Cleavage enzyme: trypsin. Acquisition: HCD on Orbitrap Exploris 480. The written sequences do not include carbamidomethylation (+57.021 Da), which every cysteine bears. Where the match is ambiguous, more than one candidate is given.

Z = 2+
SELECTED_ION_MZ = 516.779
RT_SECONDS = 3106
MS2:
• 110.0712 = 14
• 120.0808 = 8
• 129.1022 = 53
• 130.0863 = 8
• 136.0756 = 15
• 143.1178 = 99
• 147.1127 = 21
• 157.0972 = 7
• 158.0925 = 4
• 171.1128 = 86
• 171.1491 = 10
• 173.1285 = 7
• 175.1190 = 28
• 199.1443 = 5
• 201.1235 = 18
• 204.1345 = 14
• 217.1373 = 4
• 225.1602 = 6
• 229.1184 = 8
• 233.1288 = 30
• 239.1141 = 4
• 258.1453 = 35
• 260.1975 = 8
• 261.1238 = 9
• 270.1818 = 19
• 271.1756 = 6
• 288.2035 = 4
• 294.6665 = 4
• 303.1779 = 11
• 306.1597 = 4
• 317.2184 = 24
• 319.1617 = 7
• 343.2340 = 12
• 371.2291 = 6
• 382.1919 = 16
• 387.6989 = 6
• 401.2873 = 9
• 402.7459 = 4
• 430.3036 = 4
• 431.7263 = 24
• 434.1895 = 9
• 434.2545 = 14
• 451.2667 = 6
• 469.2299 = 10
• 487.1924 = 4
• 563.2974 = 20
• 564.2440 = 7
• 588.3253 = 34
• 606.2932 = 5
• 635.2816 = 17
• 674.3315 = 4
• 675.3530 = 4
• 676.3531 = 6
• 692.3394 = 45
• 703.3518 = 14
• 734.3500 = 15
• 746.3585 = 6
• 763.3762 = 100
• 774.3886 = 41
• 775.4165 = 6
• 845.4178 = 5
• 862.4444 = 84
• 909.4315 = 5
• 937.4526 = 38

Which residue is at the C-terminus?
K, that is, lysine.

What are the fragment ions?
- y(1)-H2O, 129.1022
- y(1)-NH3, 130.0863
- a(2), 143.1178
- y(1), 147.1127
- b(2), 171.1128
- int(VV-CO), 171.1491
- int(VV), 199.1443
- b(3), 270.1818
- y(6) 2+, 382.1919
- y(7) 2+, 431.7263
- y(3), 434.2545
- y(4), 563.2974
- y(5)-H2O, 674.3315
- y(5), 692.3394
- y(6), 763.3762
- y(7)-NH3, 845.4178
- y(7), 862.4444

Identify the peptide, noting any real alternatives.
{"AVVAEEMRK": 0.99}

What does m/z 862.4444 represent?
At m/z 862.4444 the ion is y(7), which denotes the last 7 residues (VAEEMRK), charge 1+.